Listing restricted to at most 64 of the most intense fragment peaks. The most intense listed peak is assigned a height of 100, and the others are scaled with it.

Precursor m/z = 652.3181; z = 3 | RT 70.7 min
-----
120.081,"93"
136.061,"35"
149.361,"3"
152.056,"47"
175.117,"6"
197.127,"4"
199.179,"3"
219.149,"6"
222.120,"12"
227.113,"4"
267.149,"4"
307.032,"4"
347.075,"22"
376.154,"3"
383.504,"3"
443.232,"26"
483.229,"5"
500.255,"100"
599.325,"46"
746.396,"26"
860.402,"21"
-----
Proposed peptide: LLDM[Oxidation]ELEMAFFVGPGNR
P(correct): 80%
Close rivals: LLDMELEM[Oxidation]AFFVGPGNR - 10%
Protein: Fumarylacetoacetase (FAH, P16930)
Residues: 195-211
Neutral mass: 1953.932 Da
Identified fragments under the best match:
-----
120.081,"93" imm F
136.061,"35" none
149.361,"3" none
152.056,"47" none
175.117,"6" y1
197.127,"4" none
199.179,"3" a2
219.149,"6" none
222.120,"12" y4^2
227.113,"4" none
267.149,"4" none
307.032,"4" none
347.075,"22" none
376.154,"3" internal LDM[Oxidation]
383.504,"3" none
443.232,"26" y4
483.229,"5" y5-17
500.255,"100" y5
599.325,"46" y6
746.396,"26" y7
860.402,"21" b7
-----

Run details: Organism(s): Homo sapiens. Conditions of this sample: material: cancer cell line. Enzymatic digestion was performed using trypsin. Instrument of acquisition: Q Exactive Plus.